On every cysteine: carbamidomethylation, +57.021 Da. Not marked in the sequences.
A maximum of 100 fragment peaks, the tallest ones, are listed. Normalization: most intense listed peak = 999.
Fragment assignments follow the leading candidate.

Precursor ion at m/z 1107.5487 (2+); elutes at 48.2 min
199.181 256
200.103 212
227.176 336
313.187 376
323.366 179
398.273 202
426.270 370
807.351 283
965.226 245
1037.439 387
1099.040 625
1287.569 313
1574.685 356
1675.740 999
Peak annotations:
mz,ion
199.181,a2
200.103,int. AQ
227.176,b2
313.187,int. LAQ
398.273,a4
426.270,b4
807.351,y7
1037.439,y9
1099.040,parent-NH3++
1287.569,y11
1574.685,y14
1675.740,y15
Assignment: ILAQITGTEHLTESENDNTK (very likely)
Modified residues: none
Calculated mass: 2213.0812 Da
Mass error: +0.8 ppm
Cleavages seen: 7 of 19
Source protein: PDZ and LIM domain protein 5 (Pdlim5, Q8CI51)
Position in protein: 285-304
Precursor neutral mass: 2213.083 Da
Residues whose order the peaks leave open: A3-Q4, G7-E9, H10-L11, T12-E13, S14-K20

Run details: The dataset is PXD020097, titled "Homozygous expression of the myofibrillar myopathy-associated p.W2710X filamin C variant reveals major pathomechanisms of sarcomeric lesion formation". Sample from Mus musculus. Sample conditions: material: soleus muscle fiber sarcoplasm, laser-microdissected; extract: tryptic digest. The proteins underwent trypsin digestion. MS/MS acquired on Q Exactive.